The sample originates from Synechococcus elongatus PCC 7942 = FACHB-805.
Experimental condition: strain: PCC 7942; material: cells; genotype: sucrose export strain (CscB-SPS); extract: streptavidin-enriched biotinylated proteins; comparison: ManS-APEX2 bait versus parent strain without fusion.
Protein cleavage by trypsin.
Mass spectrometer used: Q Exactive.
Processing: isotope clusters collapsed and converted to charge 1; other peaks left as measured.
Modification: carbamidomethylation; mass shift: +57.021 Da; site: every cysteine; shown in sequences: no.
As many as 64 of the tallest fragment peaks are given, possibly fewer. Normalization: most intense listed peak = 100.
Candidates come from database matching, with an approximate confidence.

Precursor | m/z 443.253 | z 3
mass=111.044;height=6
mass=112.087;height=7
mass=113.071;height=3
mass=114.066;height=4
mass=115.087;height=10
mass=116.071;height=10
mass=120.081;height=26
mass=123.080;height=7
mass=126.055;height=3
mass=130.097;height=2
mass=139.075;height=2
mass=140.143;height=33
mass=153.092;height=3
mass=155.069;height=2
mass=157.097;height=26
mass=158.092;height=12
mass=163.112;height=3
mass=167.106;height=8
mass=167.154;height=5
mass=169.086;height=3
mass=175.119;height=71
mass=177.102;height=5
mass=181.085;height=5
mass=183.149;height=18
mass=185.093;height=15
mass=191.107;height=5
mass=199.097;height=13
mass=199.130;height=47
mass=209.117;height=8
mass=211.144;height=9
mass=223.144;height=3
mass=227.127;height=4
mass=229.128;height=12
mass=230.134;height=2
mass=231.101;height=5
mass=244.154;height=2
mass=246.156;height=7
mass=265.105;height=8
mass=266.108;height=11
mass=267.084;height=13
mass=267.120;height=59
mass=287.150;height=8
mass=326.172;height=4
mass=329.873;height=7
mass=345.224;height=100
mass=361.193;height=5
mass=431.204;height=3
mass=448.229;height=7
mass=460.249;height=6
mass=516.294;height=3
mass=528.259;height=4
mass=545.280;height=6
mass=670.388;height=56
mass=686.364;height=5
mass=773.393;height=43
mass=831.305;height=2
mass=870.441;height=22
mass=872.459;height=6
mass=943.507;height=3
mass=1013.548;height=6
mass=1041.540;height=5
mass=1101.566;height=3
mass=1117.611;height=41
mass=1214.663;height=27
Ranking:
  IPSGFRPIN(deam)VAR [99%]
PTMs: deamidation on N9; Formula: C60H98N18O16; Calculated mass: 1326.7408 Da; Intensity explained: 52%; Precursor neutral mass: 1326.737 Da; Order taken from the database: S3-R6, P7-I8
Interpreted peaks: y1 at 175.12; y2 at 246.16; y3 at 345.22; y4 at 460.25; y6 at 670.39; y10 at 1117.61; y11 at 1214.66; b2 at 211.14; y1-NH3 at 158.09; y2-NH3 at 229.13; y9-NH3 at 1013.55; a2 at 183.15; internal PS-CO at 157.10; internal PS at 185.09; internal PIN(deam) at 326.17; internal SGFR at 448.23; internal PSGFR at 545.28; immonium R-NH3 at 112.09; immonium F at 120.08